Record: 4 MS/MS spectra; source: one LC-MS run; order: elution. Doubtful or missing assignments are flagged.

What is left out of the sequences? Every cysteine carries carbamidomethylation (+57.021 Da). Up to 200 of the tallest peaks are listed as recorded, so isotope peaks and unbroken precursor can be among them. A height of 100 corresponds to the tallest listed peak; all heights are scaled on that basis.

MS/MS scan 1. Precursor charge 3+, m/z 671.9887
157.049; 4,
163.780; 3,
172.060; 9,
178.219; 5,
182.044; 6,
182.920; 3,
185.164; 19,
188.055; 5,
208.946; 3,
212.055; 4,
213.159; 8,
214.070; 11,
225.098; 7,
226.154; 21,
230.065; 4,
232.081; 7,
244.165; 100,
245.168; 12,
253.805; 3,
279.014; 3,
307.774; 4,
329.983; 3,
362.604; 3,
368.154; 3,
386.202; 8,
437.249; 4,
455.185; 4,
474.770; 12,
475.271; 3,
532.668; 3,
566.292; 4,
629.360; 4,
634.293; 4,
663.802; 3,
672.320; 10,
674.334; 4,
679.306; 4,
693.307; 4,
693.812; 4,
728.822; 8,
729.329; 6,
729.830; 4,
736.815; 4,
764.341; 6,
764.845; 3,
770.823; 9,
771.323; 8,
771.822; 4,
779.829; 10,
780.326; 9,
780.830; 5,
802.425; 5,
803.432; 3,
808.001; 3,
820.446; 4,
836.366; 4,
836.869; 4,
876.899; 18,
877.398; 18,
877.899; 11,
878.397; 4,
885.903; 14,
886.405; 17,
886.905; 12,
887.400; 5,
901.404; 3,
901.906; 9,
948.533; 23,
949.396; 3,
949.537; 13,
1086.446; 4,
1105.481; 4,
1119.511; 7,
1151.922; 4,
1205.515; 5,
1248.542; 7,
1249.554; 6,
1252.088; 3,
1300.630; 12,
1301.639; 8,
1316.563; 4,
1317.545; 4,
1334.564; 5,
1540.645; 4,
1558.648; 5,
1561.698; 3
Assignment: VISHETHGEDE(+14.02)HAAKDPK (45%); alternatively VISHETHGE(+14.02)DEHAAKDPK (35%); alternatively something else (20%)
Same sequence; the site is what is uncertain.
Identified fragments for the first candidate: a2 = 185.164, b2 = 213.159, int. SH = 225.098, y2-H2O = 226.154, y2 = 244.165, y2 isotope = 245.168, int. HET = 368.154, int. AAKD = 386.202, b4 = 437.249, int. SHET = 455.185, b5 = 566.292, y6 = 629.360, b12 2+ = 693.307, b12 2+ isotope = 693.812, b13 2+ = 728.822, b13 2+ isotope = 729.329, b13 2+ 2nd isotope = 729.830, b14 2+ = 764.341, b14 2+ isotope = 764.845, b16-H2O 2+ = 876.899, b16-H2O 2+ isotope = 877.398, b16-H2O 2+ 2nd isotope = 877.899, b16-H2O 2+ 3rd isotope = 878.397, b16 2+ = 885.903, b16 2+ isotope = 886.405, b16 2+ 2nd isotope = 886.905, b16 2+ 3rd isotope = 887.400, y16 2+ = 901.404, b10 = 1105.481, b11 = 1248.542, b11 isotope = 1249.554

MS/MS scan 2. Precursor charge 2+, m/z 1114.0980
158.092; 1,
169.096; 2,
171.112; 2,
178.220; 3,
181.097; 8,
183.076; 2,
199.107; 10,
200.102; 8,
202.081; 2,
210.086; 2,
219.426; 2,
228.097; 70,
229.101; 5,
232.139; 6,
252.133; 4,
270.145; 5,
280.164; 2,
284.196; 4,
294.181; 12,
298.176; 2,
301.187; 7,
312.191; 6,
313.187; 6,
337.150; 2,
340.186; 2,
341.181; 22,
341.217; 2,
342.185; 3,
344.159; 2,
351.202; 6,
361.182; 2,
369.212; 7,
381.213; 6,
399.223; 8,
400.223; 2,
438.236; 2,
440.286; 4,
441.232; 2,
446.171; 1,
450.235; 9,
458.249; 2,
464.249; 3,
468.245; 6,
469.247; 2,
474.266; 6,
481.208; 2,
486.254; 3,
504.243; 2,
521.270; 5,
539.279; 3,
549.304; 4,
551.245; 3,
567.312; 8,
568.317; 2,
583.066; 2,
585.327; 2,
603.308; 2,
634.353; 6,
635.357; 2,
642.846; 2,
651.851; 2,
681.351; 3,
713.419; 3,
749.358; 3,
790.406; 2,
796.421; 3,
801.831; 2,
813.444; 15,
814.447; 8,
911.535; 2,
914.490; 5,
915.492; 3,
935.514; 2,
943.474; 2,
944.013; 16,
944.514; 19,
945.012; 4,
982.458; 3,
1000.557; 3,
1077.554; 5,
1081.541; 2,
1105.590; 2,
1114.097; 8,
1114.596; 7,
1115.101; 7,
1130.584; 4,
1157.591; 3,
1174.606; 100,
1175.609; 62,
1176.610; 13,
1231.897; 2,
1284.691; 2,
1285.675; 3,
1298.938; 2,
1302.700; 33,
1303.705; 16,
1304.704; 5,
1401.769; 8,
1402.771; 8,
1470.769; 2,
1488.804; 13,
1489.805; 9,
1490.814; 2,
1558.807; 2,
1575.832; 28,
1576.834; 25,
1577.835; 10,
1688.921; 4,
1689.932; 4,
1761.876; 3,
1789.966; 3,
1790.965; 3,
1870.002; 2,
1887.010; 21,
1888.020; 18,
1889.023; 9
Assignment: (+26.02)-SNIPTISSVKPYTPLELEGR (85%); alternatively something else (15%)
Identified fragments: y1-NH3 = 158.092, int. PT-CO = 171.112, int. PT-H2O = 181.097, int. PT = 199.107, a2 = 200.102, b2-H2O = 210.086, b2 = 228.097, b2 isotope = 229.101, y2 = 232.139, int. IPT-H2O = 294.181, int. IPT = 312.191, a3 = 313.187, int. PLE = 340.186, b3 = 341.181, b3 isotope = 342.185, y3-NH3 = 344.159, y3 = 361.182, int. PTIS = 399.223, int. PTIS isotope = 400.223, b4 = 438.236, int. TPLE = 441.232, y4 = 474.266, int. PTISS = 486.254, b5-H2O = 521.270, b5 = 539.279, b11-NH3 2+ = 567.312, int. PTISSV = 585.327, y5 = 603.308, b6-H2O = 634.353, b6-H2O isotope = 635.357, y11-H2O 2+ = 642.846, y11 2+ = 651.851, y7-NH3 = 796.421, y7 = 813.444, y7 isotope = 814.447, y8 = 914.490, y8 isotope = 915.492, y17 2+ = 944.013, y17 2+ isotope = 944.514, y17 2+ 2nd isotope = 945.012, y18 2+ = 1000.557, y9 = 1077.554, prec-NH3 2+ = 1105.590, prec 2+ = 1114.097, prec 2+ isotope = 1114.596, prec 2+ 2nd isotope = 1115.101, y10-NH3 = 1157.591, y10 = 1174.606, y10 isotope = 1175.609, y10 2nd isotope = 1176.610, y11-H2O = 1284.691, y11-NH3 = 1285.675, y11 = 1302.700, y11 isotope = 1303.705, y11 2nd isotope = 1304.704, y12 = 1401.769, y12 isotope = 1402.771, y13 = 1488.804, y13 isotope = 1489.805, y13 2nd isotope = 1490.814, y14-NH3 = 1558.807, y14 = 1575.832, y14 isotope = 1576.834, y14 2nd isotope = 1577.835, y15 = 1688.921, y15 isotope = 1689.932, y16 = 1789.966, y16 isotope = 1790.965, y17-NH3 = 1870.002, y17 = 1887.010, y17 isotope = 1888.020, y17 2nd isotope = 1889.023

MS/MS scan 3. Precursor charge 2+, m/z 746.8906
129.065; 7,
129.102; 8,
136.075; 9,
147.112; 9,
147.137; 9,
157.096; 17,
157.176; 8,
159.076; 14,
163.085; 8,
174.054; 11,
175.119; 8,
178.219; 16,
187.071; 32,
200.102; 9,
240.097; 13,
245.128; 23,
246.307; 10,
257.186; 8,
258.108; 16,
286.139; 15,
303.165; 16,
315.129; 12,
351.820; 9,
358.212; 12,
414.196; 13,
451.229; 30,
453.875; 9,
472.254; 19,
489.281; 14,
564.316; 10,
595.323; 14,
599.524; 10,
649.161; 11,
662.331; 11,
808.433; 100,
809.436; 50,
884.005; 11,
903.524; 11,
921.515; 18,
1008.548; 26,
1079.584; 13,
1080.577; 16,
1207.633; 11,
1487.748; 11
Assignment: VGEQASLPFLNW(+3.99)K (90%)
Identified fragments: a2 = 129.102, y1 = 147.112, b2 = 157.096, int. AS = 159.076, int. GE = 187.071, int. QA = 200.102, int. EQ-H2O = 240.097, int. PF = 245.128, int. EQ = 258.108, b3 = 286.139, int. GEQ = 315.129, int. LPF = 358.212, b4 = 414.196, y3 = 451.229, int. PFLN = 472.254, y4 = 564.316, y10-H2O 2+ = 595.323, int. PFLNW(+3.99) = 662.331, y6 = 808.433, y6 isotope = 809.436, y7 = 921.515, y8 = 1008.548, y9 = 1079.584, y10 = 1207.633

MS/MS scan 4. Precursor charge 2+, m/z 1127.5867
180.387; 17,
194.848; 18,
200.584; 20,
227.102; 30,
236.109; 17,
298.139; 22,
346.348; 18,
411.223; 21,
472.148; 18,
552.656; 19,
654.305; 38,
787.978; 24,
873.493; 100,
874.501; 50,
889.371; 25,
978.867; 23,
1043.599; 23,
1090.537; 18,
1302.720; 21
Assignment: (+26.02)-AEALNELGQTSAAVPFLNQVR (40%); alternatively something else (60%)
Identified fragments: b2 = 227.102, b3 = 298.139, b4 = 411.223, b6 = 654.305, y7 = 873.493, y7 isotope = 874.501, y9 = 1043.599, y12 = 1302.720

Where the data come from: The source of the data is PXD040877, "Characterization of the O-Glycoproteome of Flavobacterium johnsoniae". The sample was prepared from Flavobacterium johnsoniae UW101. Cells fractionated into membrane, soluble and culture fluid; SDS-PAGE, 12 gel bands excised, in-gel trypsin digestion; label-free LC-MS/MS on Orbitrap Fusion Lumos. Sample conditions: strain: UW101; extract: SDS-PAGE gel bands, trypsin digest. Protease: trypsin. What were the spectra measured on? Orbitrap Fusion Lumos.